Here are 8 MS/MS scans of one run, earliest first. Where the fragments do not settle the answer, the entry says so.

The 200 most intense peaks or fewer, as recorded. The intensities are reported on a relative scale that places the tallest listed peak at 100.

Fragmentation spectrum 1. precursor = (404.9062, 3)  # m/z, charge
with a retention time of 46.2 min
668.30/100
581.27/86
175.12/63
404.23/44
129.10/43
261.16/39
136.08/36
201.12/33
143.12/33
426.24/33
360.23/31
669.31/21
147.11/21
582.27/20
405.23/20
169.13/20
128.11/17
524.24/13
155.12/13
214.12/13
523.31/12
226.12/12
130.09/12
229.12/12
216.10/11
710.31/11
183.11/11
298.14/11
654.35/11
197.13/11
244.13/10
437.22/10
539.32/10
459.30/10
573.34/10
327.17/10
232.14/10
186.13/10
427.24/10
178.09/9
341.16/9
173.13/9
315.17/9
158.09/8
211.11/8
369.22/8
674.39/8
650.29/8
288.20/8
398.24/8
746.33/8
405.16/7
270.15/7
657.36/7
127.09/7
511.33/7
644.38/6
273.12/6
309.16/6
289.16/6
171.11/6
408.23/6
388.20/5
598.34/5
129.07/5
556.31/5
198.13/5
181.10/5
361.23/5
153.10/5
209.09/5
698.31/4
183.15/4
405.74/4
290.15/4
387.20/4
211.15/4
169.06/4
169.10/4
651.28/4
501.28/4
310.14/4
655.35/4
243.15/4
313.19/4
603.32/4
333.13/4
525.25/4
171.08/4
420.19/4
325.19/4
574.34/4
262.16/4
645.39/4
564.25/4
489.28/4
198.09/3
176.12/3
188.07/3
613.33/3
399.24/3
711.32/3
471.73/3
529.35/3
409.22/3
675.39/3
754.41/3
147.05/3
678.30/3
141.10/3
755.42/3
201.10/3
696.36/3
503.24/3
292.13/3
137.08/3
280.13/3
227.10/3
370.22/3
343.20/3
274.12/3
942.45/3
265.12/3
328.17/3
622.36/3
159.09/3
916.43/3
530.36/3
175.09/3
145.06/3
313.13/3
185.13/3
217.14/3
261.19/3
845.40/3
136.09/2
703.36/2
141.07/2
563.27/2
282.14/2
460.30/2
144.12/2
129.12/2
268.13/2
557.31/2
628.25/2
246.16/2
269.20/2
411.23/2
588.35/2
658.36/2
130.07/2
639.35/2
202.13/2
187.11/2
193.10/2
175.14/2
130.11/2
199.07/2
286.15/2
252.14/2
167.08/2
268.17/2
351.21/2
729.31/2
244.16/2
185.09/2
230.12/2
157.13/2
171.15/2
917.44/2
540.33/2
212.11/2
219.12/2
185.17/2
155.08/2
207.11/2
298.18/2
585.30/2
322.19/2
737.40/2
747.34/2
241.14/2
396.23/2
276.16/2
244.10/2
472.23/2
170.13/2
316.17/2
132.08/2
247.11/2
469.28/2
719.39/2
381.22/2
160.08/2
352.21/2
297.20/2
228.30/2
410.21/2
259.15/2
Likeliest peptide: KS(-h2o)EVITNVVNK
How sure: 70%
Close rivals: KSE(-h2o)VITNVVNK (confidence 20%)
The doubt is over which residue is modified.
Measured neutral mass: 1211.697 Da
Identified fragments, assuming the first:
mz,ion
129.10,y1-H2O
130.09,y1-NH3
147.11,y1
155.08,b3-H2O++
170.13,a2
181.10,b2-NH3
198.13,b2
243.15,y2-H2O
244.13,y2-NH3
261.16,y2
262.16,y2 iso1
280.13,int(S(-h2o)EV-H2O)
298.14,int(S(-h2o)EV)
309.16,b3-H2O
310.14,b3-NH3
313.19,int(NVV)
315.17,int(TNV)
316.17,int(TNV) iso1
327.17,b3
328.17,b3 iso1
343.20,y3-NH3
360.23,y3
361.23,y3 iso1
398.24,a4
408.23,b4-H2O
409.22,b4-NH3
411.23,int(S(-h2o)EVI)
426.24,b4
427.24,b4 iso1
459.30,y4
460.30,y4 iso1
511.33,a5
539.32,b5
540.33,b5 iso1
556.31,y5-NH3
573.34,y5
574.34,y5 iso1
622.36,b6-H2O
657.36,y6-NH3
658.36,y6-NH3 iso1
674.39,y6
675.39,y6 iso1
754.41,b7

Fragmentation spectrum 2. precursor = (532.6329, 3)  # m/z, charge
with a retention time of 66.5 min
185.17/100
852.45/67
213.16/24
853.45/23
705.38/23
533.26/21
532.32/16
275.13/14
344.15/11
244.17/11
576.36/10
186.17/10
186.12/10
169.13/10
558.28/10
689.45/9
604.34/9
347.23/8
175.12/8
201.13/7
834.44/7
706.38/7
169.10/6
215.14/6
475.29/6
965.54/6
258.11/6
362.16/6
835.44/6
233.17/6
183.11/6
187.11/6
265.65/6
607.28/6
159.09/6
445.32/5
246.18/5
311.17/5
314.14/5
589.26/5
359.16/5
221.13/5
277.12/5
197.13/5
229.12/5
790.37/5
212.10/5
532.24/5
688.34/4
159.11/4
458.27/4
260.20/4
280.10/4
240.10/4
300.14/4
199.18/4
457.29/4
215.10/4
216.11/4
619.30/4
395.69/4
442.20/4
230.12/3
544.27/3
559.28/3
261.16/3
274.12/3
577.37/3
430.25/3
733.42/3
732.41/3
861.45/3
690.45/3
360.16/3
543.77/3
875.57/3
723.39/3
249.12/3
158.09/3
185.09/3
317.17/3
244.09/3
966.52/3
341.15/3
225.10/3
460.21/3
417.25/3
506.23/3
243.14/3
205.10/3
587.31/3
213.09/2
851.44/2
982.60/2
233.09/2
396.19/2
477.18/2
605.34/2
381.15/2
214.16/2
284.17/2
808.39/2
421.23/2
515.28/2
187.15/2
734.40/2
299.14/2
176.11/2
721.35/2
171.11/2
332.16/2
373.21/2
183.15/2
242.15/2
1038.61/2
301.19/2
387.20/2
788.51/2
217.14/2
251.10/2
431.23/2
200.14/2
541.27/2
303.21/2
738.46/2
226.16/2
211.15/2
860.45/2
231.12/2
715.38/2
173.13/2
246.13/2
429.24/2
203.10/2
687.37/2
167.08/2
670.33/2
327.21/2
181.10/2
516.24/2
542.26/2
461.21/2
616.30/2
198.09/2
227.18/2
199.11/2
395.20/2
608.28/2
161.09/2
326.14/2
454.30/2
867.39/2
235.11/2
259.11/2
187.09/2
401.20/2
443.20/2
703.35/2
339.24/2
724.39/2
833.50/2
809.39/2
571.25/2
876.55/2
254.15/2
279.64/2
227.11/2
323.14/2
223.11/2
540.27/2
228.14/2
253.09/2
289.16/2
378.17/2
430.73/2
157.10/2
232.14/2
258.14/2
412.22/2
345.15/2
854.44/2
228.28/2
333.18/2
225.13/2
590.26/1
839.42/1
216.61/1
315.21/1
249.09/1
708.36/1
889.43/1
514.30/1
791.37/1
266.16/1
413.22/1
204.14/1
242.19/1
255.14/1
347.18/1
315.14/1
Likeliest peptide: HHSPVYSVIMK(cam)LK
How sure: 35%
Measured neutral mass: 1594.877 Da
Identified fragments:
mz,ion
242.19,y2-H2O
260.20,y2
275.13,b2
279.64,b5++
344.15,b3-H2O
345.15,b3-H2O iso1
362.16,b3
395.69,b7-H2O++
396.19,b7-H2O++ iso1
445.32,y3
540.27,b5-H2O
558.28,b5
559.28,b5 iso1
576.36,y4
577.37,y4 iso1
689.45,y5
703.35,b6-H2O
721.35,b6
788.51,y6
790.37,b7-H2O
791.37,b7-H2O iso1
808.39,b7
809.39,b7 iso1
889.43,b8-H2O
1038.61,y8

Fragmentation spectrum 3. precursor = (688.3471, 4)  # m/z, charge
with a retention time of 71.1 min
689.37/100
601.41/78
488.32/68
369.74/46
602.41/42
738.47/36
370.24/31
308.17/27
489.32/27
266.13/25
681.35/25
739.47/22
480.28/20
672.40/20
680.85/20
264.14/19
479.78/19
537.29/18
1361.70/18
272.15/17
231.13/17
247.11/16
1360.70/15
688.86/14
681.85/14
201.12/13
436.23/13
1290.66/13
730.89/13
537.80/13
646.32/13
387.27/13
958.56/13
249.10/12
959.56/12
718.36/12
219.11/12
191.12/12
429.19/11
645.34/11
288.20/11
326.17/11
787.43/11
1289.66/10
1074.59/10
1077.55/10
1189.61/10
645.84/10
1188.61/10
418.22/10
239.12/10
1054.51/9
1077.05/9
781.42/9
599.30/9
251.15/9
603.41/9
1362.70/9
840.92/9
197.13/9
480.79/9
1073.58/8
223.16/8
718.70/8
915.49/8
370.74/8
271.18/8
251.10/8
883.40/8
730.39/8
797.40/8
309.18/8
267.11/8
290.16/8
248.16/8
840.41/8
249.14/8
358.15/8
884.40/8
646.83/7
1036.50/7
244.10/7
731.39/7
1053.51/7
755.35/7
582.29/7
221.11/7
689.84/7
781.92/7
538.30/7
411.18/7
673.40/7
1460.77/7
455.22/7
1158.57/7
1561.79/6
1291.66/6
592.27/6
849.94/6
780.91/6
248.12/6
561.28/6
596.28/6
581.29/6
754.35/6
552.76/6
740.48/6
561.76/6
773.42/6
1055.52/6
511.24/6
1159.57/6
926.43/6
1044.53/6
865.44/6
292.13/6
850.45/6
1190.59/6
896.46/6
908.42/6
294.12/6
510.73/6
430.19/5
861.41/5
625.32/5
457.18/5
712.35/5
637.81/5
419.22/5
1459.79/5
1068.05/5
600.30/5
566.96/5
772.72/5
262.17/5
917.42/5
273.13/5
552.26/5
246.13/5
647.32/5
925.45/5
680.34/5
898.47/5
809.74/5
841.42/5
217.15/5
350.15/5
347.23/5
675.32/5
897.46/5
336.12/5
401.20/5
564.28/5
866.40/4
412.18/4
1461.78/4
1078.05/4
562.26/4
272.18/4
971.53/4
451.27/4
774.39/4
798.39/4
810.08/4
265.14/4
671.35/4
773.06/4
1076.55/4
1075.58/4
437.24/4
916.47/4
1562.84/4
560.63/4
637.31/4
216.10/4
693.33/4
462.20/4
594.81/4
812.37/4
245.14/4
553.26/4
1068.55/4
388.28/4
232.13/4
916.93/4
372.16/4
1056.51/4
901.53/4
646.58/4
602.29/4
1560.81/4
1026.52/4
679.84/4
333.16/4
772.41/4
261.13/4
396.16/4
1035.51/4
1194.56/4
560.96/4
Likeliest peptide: (ac)-KHQYPVEEHTVATDDGYHLTVLR
How sure: 85%
Calculated monoisotopic mass: 2749.3460 Da; Precursor error: +4.8 ppm; Matched intensity: 58%; Measured neutral mass: 2749.359 Da; Residues the ladder does not order: K1-H2, P5-E8, L22-R23
Identified fragments:
mz,ion
197.13,int(PV)
201.12,int(TV)
221.11,int(HT-H2O)
223.16,int(HL-CO)
239.12,int(HT)
249.10,int(EH-H2O)
251.15,int(HL)
261.13,int(YP)
264.14,int(QY-CO)
265.14,int(QY-CO) iso1
266.13,int(HQ)
267.11,int(EH)
271.18,y2-NH3
288.20,y2
290.16,b2-H2O
292.13,int(QY)
308.17,b2
309.18,b2 iso1
326.17,int(PVE)
336.12,int(DGY)
358.15,int(GYH)
369.74,y6++
370.24,y6++ iso1
370.74,y6++ iso2
387.27,y3
388.28,y3 iso1
418.22,b3-H2O
429.19,int(HQY)
430.19,int(HQY) iso1
436.23,b3
437.24,b3 iso1
451.27,y7++
455.22,int(PVEE)
479.78,y8++
480.28,y8++ iso1
480.79,y8++ iso2
488.32,y4
489.32,y4 iso1
537.29,y9++
537.80,y9++ iso1
538.30,y9++ iso2
581.29,b4-H2O
592.27,int(PVEEH)
594.81,y10++
599.30,b4
600.30,b4 iso1
601.41,y5
602.41,y5 iso1
603.41,y5 iso2
637.31,b10-H2O++
637.81,b10-H2O++ iso1
645.34,y11++
645.84,y11++ iso1
680.85,y12++
681.35,y12++ iso1
681.85,y12++ iso2
693.33,int(PVEEHT)
730.39,y13++
730.89,y13++ iso1
731.39,y13++ iso2
738.47,y6
739.47,y6 iso1
740.48,y6 iso2
780.91,y14++
901.53,y7
958.56,y8
959.56,y8 iso1
1053.51,b8
1054.51,b8 iso1
1055.52,b8 iso2
1056.51,b8 iso3
1073.58,y9
1074.59,y9 iso1
1076.55,y19++
1077.05,y19++ iso1
1077.55,y19++ iso2
1078.05,y19++ iso3
1188.61,y10
1189.61,y10 iso1
1289.66,y11
1290.66,y11 iso1
1291.66,y11 iso2
1360.70,y12
1361.70,y12 iso1
1362.70,y12 iso2
1560.81,y14

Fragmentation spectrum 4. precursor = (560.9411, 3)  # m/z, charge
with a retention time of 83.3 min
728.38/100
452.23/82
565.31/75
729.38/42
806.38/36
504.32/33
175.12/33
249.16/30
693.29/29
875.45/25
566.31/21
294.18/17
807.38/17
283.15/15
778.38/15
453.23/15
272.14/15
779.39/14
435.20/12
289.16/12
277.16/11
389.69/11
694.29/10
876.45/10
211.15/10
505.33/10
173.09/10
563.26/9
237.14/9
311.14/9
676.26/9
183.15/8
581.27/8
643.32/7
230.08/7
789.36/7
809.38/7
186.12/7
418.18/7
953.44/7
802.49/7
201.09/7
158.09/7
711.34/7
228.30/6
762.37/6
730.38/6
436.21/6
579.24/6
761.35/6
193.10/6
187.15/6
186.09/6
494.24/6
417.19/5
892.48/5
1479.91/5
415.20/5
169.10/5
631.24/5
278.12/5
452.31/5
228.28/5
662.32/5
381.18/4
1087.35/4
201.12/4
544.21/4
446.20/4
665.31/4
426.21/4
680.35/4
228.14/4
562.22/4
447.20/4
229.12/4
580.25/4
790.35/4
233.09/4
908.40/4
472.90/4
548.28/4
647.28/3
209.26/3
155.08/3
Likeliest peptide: YDK(cam)DNLFYIYNR
How sure: 40%
Close rivals: (cam)-YDKDNLFYIYNR (confidence 25%); YD(cam)KDNLFYIYNR (confidence 5%)
The doubt is over which residue is modified.
Measured neutral mass: 1679.801 Da
Identified fragments, assuming the first:
mz,ion
158.09,y1-NH3
175.12,y1
228.14,int(NL)
230.08,int(DN)
249.16,int(YI-CO)
272.14,y2-NH3
277.16,int(YI)
278.12,int(YN)
283.15,int(FY-CO)
289.16,y2
311.14,int(FY)
415.20,int(K(cam)DN)
435.20,y3-NH3
446.20,b3-H2O
452.23,y3
453.23,y3 iso1
548.28,y4-NH3
565.31,y4
566.31,y4 iso1
579.24,b4
580.25,b4 iso1
676.26,b5-NH3
693.29,b5
694.29,b5 iso1
728.38,y5
729.38,y5 iso1
730.38,y5 iso2
778.38,a6
806.38,b6
807.38,b6 iso1
875.45,y6
876.45,y6 iso1
953.44,b7

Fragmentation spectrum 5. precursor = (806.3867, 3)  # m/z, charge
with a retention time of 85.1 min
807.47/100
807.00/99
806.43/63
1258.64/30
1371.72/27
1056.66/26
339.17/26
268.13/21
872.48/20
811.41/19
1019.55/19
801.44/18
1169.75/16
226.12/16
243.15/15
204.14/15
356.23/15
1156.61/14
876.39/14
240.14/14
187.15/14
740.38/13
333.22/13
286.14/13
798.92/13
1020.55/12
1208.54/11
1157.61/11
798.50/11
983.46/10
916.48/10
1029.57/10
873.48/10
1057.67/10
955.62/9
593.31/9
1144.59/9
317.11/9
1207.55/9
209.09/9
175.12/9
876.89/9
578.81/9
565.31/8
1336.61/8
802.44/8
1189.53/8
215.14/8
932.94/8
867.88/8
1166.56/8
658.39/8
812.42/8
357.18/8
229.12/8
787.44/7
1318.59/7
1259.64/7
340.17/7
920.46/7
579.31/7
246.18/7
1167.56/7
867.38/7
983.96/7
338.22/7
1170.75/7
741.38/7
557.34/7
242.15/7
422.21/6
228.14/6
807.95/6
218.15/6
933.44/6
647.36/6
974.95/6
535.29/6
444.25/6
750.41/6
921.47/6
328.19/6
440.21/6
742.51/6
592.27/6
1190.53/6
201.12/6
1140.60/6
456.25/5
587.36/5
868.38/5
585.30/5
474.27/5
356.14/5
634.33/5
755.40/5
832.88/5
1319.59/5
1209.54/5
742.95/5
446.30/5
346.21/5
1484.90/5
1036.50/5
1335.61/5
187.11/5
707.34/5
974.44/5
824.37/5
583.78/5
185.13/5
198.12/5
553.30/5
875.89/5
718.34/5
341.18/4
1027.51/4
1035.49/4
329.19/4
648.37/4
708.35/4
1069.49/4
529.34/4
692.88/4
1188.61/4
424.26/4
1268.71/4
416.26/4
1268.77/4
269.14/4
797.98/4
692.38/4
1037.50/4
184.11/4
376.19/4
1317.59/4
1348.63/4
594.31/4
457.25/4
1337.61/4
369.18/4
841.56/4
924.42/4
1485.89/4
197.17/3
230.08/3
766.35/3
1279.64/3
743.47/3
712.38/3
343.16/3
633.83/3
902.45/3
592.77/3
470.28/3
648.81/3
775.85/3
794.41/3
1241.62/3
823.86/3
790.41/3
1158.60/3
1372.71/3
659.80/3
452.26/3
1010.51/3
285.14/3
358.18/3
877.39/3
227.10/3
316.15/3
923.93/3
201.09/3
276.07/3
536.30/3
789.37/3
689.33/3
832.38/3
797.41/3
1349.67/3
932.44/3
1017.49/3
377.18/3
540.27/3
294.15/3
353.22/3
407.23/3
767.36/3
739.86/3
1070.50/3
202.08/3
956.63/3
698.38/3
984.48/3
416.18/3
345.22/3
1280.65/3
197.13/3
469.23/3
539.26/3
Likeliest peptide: no confident match
Measured neutral mass: 2416.138 Da

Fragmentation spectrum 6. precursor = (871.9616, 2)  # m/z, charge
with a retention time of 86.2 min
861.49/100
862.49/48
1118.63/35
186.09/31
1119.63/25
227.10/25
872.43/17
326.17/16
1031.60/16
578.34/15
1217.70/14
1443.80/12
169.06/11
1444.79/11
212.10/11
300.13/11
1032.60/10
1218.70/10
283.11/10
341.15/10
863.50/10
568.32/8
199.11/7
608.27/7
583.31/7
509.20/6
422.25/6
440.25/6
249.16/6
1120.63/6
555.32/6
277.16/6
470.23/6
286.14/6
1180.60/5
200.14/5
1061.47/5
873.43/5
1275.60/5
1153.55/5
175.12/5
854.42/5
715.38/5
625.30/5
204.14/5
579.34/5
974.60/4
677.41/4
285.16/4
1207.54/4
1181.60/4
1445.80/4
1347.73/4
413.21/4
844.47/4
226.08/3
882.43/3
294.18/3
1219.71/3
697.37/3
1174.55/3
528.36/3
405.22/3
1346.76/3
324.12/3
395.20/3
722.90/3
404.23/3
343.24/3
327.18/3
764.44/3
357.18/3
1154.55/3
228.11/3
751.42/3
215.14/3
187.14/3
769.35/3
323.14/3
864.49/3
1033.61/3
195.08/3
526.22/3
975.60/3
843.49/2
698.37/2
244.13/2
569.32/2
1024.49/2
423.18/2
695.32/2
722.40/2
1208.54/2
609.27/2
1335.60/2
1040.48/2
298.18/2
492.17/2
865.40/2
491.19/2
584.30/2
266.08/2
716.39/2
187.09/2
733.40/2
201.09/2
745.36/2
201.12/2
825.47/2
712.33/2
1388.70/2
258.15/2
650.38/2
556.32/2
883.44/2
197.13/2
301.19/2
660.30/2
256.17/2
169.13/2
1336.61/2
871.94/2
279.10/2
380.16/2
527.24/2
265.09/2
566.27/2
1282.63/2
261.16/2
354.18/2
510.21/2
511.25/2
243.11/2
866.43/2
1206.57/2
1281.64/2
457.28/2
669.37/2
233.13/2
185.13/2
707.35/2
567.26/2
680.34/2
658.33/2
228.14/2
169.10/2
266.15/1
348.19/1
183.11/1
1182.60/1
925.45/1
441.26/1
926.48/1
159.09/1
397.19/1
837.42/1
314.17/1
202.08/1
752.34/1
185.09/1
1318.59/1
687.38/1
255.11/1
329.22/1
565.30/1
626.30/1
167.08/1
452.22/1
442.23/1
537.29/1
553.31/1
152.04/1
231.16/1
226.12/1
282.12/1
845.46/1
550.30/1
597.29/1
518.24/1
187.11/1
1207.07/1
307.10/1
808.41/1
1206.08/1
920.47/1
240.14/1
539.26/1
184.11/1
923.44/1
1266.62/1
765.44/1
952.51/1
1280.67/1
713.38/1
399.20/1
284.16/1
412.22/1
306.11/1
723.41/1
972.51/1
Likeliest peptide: GQNPEVSGIPSVK(fo)QFK
How sure: 90%
Calculated monoisotopic mass: 1741.8999 Da; Precursor error: +5.0 ppm; Matched intensity: 66%; Measured neutral mass: 1741.909 Da; Residues the ladder does not order: G1-Q2, P10-V12, F15-K16
Identified fragments:
mz,ion
167.08,int(PS-H2O)
169.06,b2-NH3
169.10,int(VS-H2O)
184.11,int(NP-CO)
185.09,int(PS)
186.09,b2
187.09,b2 iso1
187.11,int(VS)
199.11,int(PE-CO)
212.10,int(NP)
226.12,int(VSG-H2O)
227.10,int(PE)
228.11,int(PE) iso1
240.14,int(SGI-H2O)
243.11,int(QN)
244.13,int(VSG)
256.17,int(VK(fo))
258.15,int(SGI)
266.15,int(PSV-H2O)
277.16,y2-NH3
283.11,b3-NH3
284.16,int(PSV)
285.16,int(K(fo)Q)
294.18,y2
298.18,int(IPS)
300.13,b3
323.14,int(NPE-H2O)
326.17,int(PEV)
327.18,int(PEV) iso1
341.15,int(NPE)
380.16,b4-NH3
397.19,b4
404.23,y3-H2O
405.22,y3-NH3
413.21,int(PEVS)
422.25,y3
440.25,int(PSVK(fo))
441.26,int(PSVK(fo)) iso1
470.23,int(PEVSG)
509.20,b5-NH3
568.32,int(PSVK(fo)Q)
569.32,int(PSVK(fo)Q) iso1
578.34,y4
579.34,y4 iso1
583.31,int(PEVSGI)
608.27,b6-NH3
609.27,b6-NH3 iso1
625.30,b6
626.30,b6 iso1
712.33,b7
715.38,int(PSVK(fo)QF)
716.39,int(PSVK(fo)QF) iso1
722.40,y13++
722.90,y13++ iso1
723.41,y13++ iso2
769.35,b8
843.49,y7-H2O
861.49,y7
862.49,y7 iso1
863.50,y7 iso2
865.40,b9-NH3
1031.60,y9
1032.60,y9 iso1
1033.61,y9 iso2
1118.63,y10
1119.63,y10 iso1
1120.63,y10 iso2
1217.70,y11
1218.70,y11 iso1
1219.71,y11 iso2
1443.80,y13
1444.79,y13 iso1
1445.80,y13 iso2

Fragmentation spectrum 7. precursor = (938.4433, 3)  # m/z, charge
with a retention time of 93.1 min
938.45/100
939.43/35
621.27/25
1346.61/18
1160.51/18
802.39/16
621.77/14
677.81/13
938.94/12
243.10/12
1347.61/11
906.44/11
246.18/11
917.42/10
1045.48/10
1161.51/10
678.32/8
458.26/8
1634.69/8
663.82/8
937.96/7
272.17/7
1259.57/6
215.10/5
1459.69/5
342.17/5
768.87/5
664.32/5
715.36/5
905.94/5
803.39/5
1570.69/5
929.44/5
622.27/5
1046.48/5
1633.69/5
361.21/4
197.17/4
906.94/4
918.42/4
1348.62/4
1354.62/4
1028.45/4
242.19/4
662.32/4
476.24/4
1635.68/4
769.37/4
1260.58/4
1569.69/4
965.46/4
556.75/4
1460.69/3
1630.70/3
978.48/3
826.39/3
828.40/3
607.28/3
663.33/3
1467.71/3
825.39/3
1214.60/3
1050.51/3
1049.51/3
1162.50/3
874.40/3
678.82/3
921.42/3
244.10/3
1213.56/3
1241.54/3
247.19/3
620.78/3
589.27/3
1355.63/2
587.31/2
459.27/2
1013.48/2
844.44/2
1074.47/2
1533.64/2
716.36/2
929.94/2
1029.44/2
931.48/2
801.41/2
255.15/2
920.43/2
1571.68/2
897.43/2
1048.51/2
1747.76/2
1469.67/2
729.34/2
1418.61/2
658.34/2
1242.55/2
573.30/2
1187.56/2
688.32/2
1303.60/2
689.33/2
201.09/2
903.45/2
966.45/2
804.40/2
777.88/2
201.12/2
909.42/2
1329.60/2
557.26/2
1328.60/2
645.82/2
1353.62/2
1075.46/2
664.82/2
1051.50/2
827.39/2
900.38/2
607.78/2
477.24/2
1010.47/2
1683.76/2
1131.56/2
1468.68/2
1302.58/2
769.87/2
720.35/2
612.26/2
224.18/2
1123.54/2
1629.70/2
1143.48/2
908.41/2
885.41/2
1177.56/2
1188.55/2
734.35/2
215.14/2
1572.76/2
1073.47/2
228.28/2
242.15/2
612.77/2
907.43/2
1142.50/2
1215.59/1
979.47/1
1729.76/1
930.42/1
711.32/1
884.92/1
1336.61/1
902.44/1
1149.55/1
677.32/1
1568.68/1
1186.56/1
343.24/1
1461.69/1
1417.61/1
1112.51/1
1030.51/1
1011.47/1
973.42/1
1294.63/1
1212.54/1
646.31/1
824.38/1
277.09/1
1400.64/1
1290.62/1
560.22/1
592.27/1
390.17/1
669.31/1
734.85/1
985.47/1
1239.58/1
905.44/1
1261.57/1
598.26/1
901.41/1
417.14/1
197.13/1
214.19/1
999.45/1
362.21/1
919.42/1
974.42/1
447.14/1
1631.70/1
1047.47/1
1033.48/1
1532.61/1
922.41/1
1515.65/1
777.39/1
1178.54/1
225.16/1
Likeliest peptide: (ac)-AEVYSHVHM(ox)ELISVDQDSGAEWPR
How sure: 85%
Calculated monoisotopic mass: 2812.2763 Da; Precursor error: +11.3 ppm; Matched intensity: 41%; Measured neutral mass: 2812.308 Da; Residues the ladder does not order: A1-E2, Y4-S5, H6-V7, A20-E21, P23-R24
Identified fragments:
mz,ion
201.09,int(AE)
201.12,int(IS)
215.10,a2
243.10,b2
255.15,y2-NH3
272.17,y2
277.09,int(M(ox)E)
342.17,b3
390.17,int(M(ox)EL)
458.26,y3
556.75,b9++
592.27,b5
621.27,b10++
621.77,b10++ iso1
622.27,b10++ iso2
658.34,y5
677.81,b11++
678.32,b11++ iso1
678.82,b11++ iso2
711.32,b6-H2O
715.36,y6
716.36,y6 iso1
768.87,b13-H2O++
769.37,b13-H2O++ iso1
769.87,b13-H2O++ iso2
777.88,b13++
802.39,y7
803.39,y7 iso1
804.40,y7 iso2
828.40,b7
884.92,b15++
885.41,b15++ iso1
917.42,y8
918.42,y8 iso1
919.42,y8 iso2
965.46,b8
1028.45,y9-NH3
1045.48,y9
1046.48,y9 iso1
1142.50,y10-H2O
1143.48,y10-NH3
1160.51,y10
1161.51,y10 iso1
1162.50,y10 iso2
1178.54,b21++
1241.54,b10
1242.55,b10 iso1
1259.57,y11
1260.58,y11 iso1
1290.62,b11-CH4SO
1328.60,y12-H2O
1329.60,y12-H2O iso1
1336.61,b11-H2O
1346.61,y12
1347.61,y12 iso1
1348.62,y12 iso2
1354.62,b11
1355.63,b11 iso1
1459.69,y13
1460.69,y13 iso1
1461.69,y13 iso2
1467.71,b12

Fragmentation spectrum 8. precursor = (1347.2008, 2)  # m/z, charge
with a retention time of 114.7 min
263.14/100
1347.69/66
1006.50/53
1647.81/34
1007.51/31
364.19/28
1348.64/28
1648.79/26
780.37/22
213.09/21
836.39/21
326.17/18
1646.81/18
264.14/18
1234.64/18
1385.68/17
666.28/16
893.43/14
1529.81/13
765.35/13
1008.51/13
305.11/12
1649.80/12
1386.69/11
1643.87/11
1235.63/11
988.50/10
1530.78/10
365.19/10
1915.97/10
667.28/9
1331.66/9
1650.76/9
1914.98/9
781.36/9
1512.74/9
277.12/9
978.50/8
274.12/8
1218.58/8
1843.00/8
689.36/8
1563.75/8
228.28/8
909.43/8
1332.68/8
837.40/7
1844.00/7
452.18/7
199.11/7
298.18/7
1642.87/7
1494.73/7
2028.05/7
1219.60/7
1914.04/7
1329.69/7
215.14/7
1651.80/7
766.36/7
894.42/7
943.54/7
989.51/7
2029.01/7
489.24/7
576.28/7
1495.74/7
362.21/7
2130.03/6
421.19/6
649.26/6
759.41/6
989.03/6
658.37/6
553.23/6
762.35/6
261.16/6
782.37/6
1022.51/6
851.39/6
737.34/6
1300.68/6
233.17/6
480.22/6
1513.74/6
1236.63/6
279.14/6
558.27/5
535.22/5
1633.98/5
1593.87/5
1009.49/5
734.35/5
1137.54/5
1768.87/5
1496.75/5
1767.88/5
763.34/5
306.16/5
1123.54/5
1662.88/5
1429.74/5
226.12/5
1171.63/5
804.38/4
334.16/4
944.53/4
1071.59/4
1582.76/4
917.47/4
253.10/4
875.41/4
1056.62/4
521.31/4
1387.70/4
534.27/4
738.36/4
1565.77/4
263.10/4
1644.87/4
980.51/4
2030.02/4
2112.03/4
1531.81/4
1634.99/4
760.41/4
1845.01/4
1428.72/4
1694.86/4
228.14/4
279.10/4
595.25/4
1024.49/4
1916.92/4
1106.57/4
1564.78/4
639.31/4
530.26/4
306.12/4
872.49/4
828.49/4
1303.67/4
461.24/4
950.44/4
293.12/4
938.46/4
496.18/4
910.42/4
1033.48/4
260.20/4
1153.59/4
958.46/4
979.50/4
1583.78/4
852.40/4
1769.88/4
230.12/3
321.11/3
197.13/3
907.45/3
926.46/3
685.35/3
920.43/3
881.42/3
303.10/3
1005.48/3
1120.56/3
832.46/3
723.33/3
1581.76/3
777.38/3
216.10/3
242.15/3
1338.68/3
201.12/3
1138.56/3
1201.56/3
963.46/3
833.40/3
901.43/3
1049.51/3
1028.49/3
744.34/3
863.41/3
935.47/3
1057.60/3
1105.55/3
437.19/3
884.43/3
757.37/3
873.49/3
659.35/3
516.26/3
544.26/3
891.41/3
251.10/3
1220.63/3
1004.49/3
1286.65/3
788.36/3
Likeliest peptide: (+26)-DYFTNLASLLTQEDIALTHFNLK
How sure: 75%
Measured neutral mass: 2692.387 Da
Identified fragments:
mz,ion
260.20,y2
277.12,a2
305.11,b2
306.12,b2 iso1
452.18,b3
521.31,y4
535.22,b4-H2O
553.23,b4
649.26,b5-H2O
658.37,y5
759.41,y6
762.35,b6-H2O
763.34,b6-NH3
780.37,b6
851.39,b7
852.40,b7 iso1
872.49,y7
873.49,y7 iso1
920.43,b8-H2O
943.54,y8
944.53,y8 iso1
1033.48,b9-H2O
1056.62,y9
1171.63,y10
1300.68,y11
1338.68,precursor-NH3++
1428.72,y12
1512.74,y13-NH3
1513.74,y13-NH3 iso1
1529.81,y13
1642.87,y14
1643.87,y14 iso1
1644.87,y14 iso2
1843.00,y16
1844.00,y16 iso1
1845.01,y16 iso2
1914.04,y17

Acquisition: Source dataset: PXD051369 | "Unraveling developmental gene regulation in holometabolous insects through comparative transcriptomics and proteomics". Origin (species): Bombyx mori. The sample: material: whole animal; time: egg, freshly laid (white); stage: egg. The protease here was trypsin. Fragment spectra were generated by HCD and measured on Orbitrap Exploris 480.